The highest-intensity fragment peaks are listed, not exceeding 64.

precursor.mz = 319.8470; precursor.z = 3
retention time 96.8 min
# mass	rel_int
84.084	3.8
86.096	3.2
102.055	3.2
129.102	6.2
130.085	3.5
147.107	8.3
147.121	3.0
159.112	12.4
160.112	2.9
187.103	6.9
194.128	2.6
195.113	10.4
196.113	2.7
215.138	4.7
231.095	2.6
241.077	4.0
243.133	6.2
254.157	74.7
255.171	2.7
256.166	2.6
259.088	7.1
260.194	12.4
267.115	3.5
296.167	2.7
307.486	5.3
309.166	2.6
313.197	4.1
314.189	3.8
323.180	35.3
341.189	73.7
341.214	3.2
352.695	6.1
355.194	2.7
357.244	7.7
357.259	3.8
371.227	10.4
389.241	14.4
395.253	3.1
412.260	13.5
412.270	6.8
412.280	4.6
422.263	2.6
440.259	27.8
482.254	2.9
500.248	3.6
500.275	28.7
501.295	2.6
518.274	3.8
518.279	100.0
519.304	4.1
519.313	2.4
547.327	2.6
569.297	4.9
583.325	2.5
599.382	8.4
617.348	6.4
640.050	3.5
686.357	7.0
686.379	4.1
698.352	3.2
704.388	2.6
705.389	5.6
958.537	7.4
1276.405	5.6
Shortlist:
1) RPSVEEIK: high, 99%
Chemical formula: C41H72N12O14 | Bonds covered: 5 of 7 | Precursor neutral mass: 956.519 Da
Peak labels:
- 86.096: immonium L/I
- 102.055: immonium E
- 129.102: y1-H2O
- 130.085: y1-NH3
- 215.138: int(EI-CO)
- 243.133: int(EI)
- 254.157: b2
- 260.194: y2
- 313.197: a3
- 323.180: b3-H2O
- 341.189: b3
- 352.695: y6^2+
- 371.227: y3-H2O
- 389.241: y3
- 440.259: b4
- 500.275: y4-H2O
- 518.279: y4
- 569.297: b5
- 617.348: y5
- 686.379: y6-H2O
- 698.352: b6
- 704.388: y6

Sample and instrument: Conditions of this sample: organism: Helicobacter pylori. Proteins were proteolysed with trypsin.